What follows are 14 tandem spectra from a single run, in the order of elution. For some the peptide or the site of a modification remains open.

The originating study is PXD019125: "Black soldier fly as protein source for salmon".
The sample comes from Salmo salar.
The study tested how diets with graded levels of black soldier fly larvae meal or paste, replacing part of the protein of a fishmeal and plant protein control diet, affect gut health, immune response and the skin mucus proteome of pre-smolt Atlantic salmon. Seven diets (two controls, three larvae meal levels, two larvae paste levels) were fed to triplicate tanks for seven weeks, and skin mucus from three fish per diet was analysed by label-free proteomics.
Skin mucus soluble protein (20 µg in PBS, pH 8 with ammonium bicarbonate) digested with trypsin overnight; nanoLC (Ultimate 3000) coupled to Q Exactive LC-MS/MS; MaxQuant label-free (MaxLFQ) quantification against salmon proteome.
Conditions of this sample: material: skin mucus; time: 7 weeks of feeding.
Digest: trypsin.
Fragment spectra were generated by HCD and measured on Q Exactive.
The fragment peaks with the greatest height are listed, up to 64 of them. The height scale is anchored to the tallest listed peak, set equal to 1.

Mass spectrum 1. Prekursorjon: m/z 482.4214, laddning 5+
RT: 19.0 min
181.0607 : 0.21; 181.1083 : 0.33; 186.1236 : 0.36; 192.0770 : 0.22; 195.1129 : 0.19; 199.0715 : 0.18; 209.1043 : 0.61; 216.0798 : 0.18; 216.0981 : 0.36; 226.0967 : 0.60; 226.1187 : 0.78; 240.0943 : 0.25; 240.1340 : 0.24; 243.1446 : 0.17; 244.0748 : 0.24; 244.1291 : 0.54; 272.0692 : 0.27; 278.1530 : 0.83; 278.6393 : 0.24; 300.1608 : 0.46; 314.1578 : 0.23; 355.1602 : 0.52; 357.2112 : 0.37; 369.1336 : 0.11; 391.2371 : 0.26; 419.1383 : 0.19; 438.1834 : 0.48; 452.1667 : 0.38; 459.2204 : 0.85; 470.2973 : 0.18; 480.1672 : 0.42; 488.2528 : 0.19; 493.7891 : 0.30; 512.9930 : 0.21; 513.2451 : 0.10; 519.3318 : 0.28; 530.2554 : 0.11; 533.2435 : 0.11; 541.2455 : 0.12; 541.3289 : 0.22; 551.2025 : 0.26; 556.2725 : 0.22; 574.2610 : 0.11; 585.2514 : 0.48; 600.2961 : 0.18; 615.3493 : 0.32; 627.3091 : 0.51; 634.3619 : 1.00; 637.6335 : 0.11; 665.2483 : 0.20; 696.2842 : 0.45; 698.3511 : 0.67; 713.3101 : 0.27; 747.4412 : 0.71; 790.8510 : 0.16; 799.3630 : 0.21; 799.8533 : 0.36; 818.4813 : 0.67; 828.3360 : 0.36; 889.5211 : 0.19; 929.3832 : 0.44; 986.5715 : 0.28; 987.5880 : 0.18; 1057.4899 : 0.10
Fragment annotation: y2 at 278.15; y3 at 438.18; y4 at 585.25; y5 at 713.31; y6 at 828.34; y7 at 929.38; y12(2+) at 799.36; y12(3+) at 533.24; y16(3+) at 637.63; y5-NH3 at 696.28; y12-NH3(2+) at 790.85; b2-NH3 at 272.07; b4-NH3 at 480.17; b4-H2O(2+) at 240.09; b5-NH3 at 551.20; b7-NH3 at 665.25; int. GGK at 243.14; int. PQE at 355.16; int. C(+57.02)AH at 369.13
Proposed peptide: QC(+57.02)AHAGGKPQEWKTDQFC(+57.02)MK via the M+1 peak (prob. 90%)

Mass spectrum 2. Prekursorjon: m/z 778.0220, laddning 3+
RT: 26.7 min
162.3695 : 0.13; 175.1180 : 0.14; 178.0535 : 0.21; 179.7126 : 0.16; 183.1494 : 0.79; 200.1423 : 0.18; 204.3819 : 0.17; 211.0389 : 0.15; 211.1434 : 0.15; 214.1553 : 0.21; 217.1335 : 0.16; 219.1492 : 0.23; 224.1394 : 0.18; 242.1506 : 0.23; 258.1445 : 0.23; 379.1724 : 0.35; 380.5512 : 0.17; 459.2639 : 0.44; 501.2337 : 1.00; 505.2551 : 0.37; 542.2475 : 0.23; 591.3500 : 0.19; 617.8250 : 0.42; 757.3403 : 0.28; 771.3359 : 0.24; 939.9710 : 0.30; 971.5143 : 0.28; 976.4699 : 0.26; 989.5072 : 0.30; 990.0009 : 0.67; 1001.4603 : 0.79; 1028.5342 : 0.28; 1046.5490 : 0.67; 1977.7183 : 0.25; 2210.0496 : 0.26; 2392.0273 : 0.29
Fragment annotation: y1 at 175.12; y4 at 505.26; y6 at 757.34; y6(2+) at 379.17; y8 at 1001.46; y8(2+) at 501.23; a2 at 219.15
Proposed peptide: VFSAC(+57.02)HSQVDPTPFHDAC(+57.02)VR via the M+2 peak (prob. 60%) / something unlisted (prob. 40%)

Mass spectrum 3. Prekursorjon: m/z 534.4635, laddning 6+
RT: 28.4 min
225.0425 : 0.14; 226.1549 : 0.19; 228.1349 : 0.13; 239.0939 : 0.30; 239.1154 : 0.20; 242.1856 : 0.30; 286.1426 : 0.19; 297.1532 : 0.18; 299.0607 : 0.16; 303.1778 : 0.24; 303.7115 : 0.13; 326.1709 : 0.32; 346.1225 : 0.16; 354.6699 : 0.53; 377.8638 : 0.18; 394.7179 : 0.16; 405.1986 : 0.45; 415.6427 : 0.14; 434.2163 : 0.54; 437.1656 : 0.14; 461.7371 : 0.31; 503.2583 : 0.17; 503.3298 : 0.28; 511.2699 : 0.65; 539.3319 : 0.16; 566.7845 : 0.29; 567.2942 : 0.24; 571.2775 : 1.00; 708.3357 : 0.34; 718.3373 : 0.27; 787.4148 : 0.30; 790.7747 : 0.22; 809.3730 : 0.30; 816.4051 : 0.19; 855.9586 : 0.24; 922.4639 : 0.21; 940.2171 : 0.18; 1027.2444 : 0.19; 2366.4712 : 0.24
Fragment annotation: y2 at 303.18; y3 at 434.22; y4 at 571.28; y4(2+) at 286.14; y5 at 708.34; y5(2+) at 354.67; y6 at 809.37; y6(2+) at 405.20; y7 at 922.46; y7(2+) at 461.74; y8(2+) at 511.27; y13(2+) at 787.41; b2 at 242.19; b6 at 718.34; y9-NH3(2+) at 566.78; int. KP at 226.15; int. VQ at 228.13; int. TH at 239.12; int. PID at 326.17; int. SEE at 346.12
Proposed peptide: LKMSEELSGGKLKPKPIDVQVITHHMQR via the M+2 peak (prob. 90%)

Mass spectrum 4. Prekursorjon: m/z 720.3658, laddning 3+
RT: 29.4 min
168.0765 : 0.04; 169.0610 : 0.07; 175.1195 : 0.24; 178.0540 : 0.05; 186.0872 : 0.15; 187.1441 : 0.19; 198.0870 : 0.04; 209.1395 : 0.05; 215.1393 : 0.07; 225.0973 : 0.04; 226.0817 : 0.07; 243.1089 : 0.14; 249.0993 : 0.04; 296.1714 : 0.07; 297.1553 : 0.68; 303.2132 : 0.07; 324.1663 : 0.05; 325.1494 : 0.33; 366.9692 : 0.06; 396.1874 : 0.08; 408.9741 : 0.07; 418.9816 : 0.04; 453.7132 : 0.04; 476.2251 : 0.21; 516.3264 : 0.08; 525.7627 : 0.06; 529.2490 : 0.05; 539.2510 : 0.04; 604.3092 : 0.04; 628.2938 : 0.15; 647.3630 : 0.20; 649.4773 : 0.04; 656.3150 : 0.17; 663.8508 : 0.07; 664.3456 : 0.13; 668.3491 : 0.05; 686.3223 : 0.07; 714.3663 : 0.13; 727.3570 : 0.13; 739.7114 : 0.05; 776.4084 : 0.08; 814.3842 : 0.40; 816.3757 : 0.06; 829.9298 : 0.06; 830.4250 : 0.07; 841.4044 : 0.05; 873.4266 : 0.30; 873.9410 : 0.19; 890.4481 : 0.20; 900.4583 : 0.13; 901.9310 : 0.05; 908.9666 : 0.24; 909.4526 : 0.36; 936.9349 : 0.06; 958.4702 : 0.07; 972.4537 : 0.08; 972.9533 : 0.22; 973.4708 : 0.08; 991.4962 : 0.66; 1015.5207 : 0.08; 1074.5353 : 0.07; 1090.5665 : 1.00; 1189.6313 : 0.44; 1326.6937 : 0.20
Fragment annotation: y1 at 175.12; y2 at 303.21; y4 at 516.33; y5 at 647.36; y6 at 776.41; y7 at 890.45; y8 at 991.50; y9 at 1090.57; y10 at 1189.63; y11 at 1326.69; y11(2+) at 663.85; y14(2+) at 829.93; y15(2+) at 873.43; y16(2+) at 908.97; y19(2+) at 1015.52; b2 at 186.09; b3 at 243.11; y8-H2O at 973.47; y16-NH3(2+) at 900.46; b2-H2O at 168.08; b2-NH3 at 169.06; b3-H2O at 225.10; b3-NH3 at 226.08; b4-H2O at 324.17; b4-NH3 at 325.15; b5-NH3 at 396.19; b7-H2O at 539.25; b8-H2O at 686.32; b9-H2O at 814.38; b10-H2O(2+) at 476.23; b11-H2O(2+) at 525.76; parent-NH3(3+) at 714.37; y14(2+) M+1 at 830.43
Proposed peptide: QGGVASGFQHVVTNEMNVKR via the M+1 peak (prob. 99%)

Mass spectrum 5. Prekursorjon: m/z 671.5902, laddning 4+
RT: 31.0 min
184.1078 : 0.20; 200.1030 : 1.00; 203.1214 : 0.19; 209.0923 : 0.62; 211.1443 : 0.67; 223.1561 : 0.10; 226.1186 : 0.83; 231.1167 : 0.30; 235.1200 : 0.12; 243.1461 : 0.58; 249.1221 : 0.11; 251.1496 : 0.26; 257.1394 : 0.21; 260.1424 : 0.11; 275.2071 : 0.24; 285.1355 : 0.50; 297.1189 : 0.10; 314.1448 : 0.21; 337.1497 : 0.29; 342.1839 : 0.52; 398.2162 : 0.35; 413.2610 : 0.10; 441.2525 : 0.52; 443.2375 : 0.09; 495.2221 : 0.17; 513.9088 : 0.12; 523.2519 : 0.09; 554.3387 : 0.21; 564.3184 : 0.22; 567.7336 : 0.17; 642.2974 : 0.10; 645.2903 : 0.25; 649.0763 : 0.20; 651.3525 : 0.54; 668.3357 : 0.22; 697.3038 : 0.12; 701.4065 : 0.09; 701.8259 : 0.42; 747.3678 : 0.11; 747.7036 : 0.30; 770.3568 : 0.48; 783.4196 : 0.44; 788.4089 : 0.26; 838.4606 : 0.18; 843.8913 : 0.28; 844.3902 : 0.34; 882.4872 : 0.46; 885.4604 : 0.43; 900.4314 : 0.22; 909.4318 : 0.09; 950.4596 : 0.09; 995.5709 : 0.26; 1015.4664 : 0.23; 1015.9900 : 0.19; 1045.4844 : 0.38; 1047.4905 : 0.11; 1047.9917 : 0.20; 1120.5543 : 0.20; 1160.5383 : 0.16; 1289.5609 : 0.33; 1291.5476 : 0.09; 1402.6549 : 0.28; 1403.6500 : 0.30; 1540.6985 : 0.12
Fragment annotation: y2 at 275.21; y5 at 564.32; y6 at 651.35; y7 at 788.41; y8 at 885.46; y8(2+) at 443.24; y9 at 1045.48; y9(2+) at 523.25; y11 at 1289.56; y11(2+) at 645.29; y12 at 1402.65; y12(2+) at 701.83; y13(2+) at 770.36; y13(3+) at 513.91; y14(2+) at 843.89; y15(2+) at 900.43; y19(2+) at 1120.55; y19(3+) at 747.37; b2 at 200.10; b3 at 314.14; b7 at 783.42; b8 at 882.49; b9 at 995.57; b17(2+) at 1015.99; b3-NH3 at 297.12; int. MV-CO at 203.12; int. PL at 211.14; int. HL-CO at 223.16; int. MV at 231.12; int. PH at 235.12; int. NK at 243.15; int. HL at 251.15; int. FH-CO at 257.14; int. MK at 260.14; int. FH at 285.14; int. PLM at 342.18; int. IFH at 398.22; int. PLMV at 441.25; int. HLED at 495.22; int. PLMVI at 554.34; int. PLMVIF at 701.41; y19(3+) M+1 at 747.70; y14(2+) M+1 at 844.39; y12 M+1 at 1403.65
Proposed peptide: AQNKPLMVIFHLEDC(+57.02)PHSASMKK via the M+2 peak (prob. 99%)

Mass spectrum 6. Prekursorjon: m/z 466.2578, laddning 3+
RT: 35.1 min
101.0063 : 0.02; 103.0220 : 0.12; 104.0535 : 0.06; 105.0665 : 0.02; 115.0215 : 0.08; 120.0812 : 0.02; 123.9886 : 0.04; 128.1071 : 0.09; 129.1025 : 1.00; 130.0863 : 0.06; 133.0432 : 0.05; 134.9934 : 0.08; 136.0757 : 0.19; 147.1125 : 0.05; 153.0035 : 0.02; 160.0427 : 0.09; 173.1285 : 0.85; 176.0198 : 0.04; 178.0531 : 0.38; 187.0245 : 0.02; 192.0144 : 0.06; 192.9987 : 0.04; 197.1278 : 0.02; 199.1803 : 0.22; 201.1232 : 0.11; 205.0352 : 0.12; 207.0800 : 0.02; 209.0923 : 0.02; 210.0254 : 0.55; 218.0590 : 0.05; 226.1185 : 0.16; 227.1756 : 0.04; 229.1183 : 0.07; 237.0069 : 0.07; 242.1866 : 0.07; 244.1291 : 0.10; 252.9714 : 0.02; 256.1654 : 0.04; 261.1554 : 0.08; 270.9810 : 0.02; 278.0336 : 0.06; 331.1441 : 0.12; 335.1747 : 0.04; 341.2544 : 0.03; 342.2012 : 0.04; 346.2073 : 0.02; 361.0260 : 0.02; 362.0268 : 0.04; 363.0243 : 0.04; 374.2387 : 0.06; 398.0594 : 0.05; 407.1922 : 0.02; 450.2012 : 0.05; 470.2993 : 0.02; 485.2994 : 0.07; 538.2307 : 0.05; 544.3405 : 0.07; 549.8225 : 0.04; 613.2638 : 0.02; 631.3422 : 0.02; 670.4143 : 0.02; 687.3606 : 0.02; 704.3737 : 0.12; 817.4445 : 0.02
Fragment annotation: y2 at 207.08; y3 at 335.17; y4 at 450.20; y5 at 613.26; b2 at 201.12; b6 at 670.41; a2 at 173.13; int. IKV at 341.25; int. VEL at 342.20; int. YDK at 407.19; int. IKVE at 470.30; int. YDKM at 538.23; M immonium at 104.05; Y immonium at 136.08
Proposed peptide: SIIKVELYDKMG via the M+1 peak (prob. 80%) / something unlisted (prob. 20%)

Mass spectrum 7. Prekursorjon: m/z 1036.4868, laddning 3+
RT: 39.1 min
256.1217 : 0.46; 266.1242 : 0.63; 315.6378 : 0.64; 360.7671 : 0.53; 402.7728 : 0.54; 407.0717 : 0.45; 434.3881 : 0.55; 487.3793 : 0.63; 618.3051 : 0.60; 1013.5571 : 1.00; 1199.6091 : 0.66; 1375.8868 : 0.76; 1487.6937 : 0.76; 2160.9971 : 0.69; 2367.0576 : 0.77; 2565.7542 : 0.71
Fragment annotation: y4 at 618.31; y8 at 1013.56; y10 at 1199.61; y12 at 1487.69; b3 at 266.12
Proposed peptide: GHASALC(+57.02)NALSTYTTAC(+57.02)QDAPAKVEQWR via the M+1 peak (prob. 60%) / something unlisted (prob. 40%)

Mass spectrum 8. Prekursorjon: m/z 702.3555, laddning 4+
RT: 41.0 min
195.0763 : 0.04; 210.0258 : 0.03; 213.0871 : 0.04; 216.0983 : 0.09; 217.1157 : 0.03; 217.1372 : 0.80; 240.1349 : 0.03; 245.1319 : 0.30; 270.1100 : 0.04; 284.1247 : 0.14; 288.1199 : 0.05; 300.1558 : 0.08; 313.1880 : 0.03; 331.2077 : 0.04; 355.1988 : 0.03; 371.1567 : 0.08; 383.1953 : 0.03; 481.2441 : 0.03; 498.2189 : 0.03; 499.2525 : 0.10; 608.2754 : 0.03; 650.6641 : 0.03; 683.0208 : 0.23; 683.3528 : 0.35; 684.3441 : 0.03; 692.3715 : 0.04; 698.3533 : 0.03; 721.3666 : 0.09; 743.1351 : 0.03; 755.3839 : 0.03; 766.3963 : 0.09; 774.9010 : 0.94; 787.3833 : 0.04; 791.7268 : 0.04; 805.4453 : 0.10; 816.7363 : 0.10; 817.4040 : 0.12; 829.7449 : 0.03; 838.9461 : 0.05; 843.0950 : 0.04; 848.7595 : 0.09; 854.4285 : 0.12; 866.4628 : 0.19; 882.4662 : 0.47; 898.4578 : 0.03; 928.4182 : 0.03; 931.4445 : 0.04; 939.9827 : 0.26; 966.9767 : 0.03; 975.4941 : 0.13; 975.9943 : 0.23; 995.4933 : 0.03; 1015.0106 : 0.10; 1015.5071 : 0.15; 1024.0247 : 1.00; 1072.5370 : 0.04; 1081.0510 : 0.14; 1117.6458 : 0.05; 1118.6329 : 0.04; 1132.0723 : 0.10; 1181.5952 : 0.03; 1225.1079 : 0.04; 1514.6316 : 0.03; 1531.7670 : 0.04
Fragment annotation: y7 at 866.46; y14(2+) at 774.90; y15(2+) at 838.95; y16(2+) at 882.47; y17(2+) at 939.98; y18(2+) at 975.49; y18(3+) at 650.66; y19(2+) at 1024.02; y19(3+) at 683.02; y20(2+) at 1081.05; y23(3+) at 816.74; y24(3+) at 854.43; b2 at 245.13; b22(3+) at 787.38; y14-NH3 at 1531.77; y14-NH3(2+) at 766.40; y18-NH3(2+) at 966.98; y19-H2O(2+) at 1015.01; y19-NH3(2+) at 1015.51; y20-NH3(2+) at 1072.54; a2 at 217.14; int. TN at 216.10; int. GET-H2O at 270.11; int. PAD at 284.12; int. GET at 288.12; int. LGE at 300.16; int. SKP at 313.19; int. PGSI at 355.20; int. PADS at 371.16; int. PADSK at 499.25; y19(3+) M+1 at 683.35; y18(2+) M+1 at 975.99
Proposed peptide: LMLGETNPADSKPGSIRGDFC(+57.02)ITLGR via the M+1 peak (prob. 90%)

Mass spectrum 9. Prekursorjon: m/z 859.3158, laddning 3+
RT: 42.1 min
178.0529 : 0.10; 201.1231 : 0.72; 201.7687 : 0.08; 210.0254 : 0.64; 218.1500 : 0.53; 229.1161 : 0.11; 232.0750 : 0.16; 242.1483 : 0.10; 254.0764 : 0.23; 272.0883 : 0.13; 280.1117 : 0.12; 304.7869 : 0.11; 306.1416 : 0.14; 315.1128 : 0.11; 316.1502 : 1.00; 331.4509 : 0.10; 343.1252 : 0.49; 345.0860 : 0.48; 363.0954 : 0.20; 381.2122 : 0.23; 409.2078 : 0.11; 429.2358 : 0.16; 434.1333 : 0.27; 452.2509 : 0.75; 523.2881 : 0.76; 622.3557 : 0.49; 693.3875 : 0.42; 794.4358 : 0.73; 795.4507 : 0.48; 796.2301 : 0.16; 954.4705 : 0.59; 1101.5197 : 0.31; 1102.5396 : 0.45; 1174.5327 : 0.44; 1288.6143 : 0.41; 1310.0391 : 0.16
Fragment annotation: y2 at 218.15; y3 at 381.21; y4 at 452.25; y5 at 523.29; y6 at 622.36; y7 at 693.39; y8 at 794.44; y9 at 954.47; b3 at 363.10; b4 at 434.13; b7 at 796.23; y2-NH3 at 201.12; b3-H2O at 345.09; int. C(+57.02)A at 232.08; int. AVA at 242.15
Proposed peptide: DSC(+57.02)AC(+57.02)DSGGDC(+57.02)EC(+57.02)FC(+57.02)TAVAAYAK via the M+1 peak (prob. 99%)

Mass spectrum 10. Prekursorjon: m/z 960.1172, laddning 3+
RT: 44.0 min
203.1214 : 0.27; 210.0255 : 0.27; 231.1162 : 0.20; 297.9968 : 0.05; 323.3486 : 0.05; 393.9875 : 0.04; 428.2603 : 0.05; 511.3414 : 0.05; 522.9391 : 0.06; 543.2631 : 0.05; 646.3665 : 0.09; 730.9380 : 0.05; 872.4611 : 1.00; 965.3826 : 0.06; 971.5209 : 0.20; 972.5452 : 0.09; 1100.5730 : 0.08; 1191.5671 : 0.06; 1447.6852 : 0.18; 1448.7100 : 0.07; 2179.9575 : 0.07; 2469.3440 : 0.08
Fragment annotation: y4 at 428.26; y6 at 646.37; y8 at 872.46; y9 at 971.52; y10 at 1100.57; y13 at 1447.69; b2 at 231.12; a2 at 203.12
Proposed peptide: MVLWDHDYNKQSEMEVPEAFGPVR via the M+1 peak (prob. 90%)

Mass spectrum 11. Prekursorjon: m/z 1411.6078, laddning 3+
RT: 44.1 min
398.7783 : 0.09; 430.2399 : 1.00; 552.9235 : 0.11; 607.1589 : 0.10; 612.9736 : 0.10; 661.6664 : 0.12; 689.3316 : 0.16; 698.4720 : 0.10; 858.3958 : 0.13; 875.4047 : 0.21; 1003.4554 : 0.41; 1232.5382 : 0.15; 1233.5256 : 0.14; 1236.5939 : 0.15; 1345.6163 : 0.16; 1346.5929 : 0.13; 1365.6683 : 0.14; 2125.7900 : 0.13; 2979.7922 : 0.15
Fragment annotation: y4 at 430.24; y6 at 689.33; y8 at 875.40; y9 at 1003.46; y11 at 1232.54; y12 at 1345.62; b15(2+) at 858.40
Proposed peptide: SLSQPDFTC(+57.02)QLDHVSVDGC(+57.02)GC(+57.02)AEGTYLNDQGEC(+57.02)VPASR via the M+3 peak (prob. 60%) / something unlisted (prob. 40%)

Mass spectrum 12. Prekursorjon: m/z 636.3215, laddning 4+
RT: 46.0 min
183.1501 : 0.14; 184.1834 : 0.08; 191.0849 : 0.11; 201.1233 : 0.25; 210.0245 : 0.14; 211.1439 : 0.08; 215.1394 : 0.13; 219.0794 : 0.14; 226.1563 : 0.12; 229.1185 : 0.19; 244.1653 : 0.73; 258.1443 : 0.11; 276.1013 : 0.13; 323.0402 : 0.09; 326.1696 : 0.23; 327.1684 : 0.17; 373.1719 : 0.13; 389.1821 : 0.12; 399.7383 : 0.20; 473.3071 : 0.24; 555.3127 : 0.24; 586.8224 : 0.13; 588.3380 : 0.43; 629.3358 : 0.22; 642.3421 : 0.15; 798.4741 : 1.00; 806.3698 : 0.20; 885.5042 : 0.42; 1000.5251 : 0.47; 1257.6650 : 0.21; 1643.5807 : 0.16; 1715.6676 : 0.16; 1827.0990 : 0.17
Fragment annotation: y2 at 244.17; y4 at 473.31; y5 at 588.34; y7 at 798.47; y7(2+) at 399.74; y8 at 885.50; y9 at 1000.53; y12 at 1257.67; y12(2+) at 629.34; b2 at 229.12; y2-H2O at 226.16; a2 at 201.12; int. PL-CO at 183.15; int. MS-CO at 191.08; int. PL at 211.14; int. MS at 219.08; int. EK at 258.14; int. MSG at 276.10; int. PLD at 326.17; int. SGLD at 373.17; int. LMSG at 389.18; int. PLDTK at 555.31
Proposed peptide: VEKFADDFSLMSGLDSPLDTKPK via the M+2 peak (prob. 90%)

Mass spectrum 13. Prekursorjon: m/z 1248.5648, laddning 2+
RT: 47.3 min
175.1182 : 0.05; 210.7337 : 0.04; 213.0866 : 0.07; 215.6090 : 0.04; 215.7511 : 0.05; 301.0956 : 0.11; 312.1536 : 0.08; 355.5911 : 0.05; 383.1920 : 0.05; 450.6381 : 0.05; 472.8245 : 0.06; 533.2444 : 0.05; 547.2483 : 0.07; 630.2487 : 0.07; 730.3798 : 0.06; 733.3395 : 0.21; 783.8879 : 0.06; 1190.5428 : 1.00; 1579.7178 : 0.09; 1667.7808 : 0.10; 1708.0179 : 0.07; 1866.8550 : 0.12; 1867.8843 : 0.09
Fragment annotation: y1 at 175.12; y4 at 547.25; y6 at 733.34; y10 at 1190.54; y13 at 1579.72; b6 at 630.25; b3-H2O at 301.10; int. PD at 213.09; int. PDV at 312.15; int. PDVA at 383.19
Proposed peptide: ASC(+57.02)PDVAQSFEIPC(+57.02)SLSVENER via the M+1 peak (prob. 90%)

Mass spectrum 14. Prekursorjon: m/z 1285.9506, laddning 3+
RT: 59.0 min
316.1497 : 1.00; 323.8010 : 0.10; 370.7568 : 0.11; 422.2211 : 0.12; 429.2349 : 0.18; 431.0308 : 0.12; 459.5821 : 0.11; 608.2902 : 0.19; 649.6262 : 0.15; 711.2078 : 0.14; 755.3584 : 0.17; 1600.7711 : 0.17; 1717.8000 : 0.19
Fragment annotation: y4 at 422.22; y6 at 608.29; y7 at 755.36; b3 at 316.15; b4 at 429.23
Proposed peptide: SIDLLDDTEYKEYKMQLSQSLDNLQQFADSTSK via the M+2 peak (prob. 55%) / something unlisted (prob. 45%)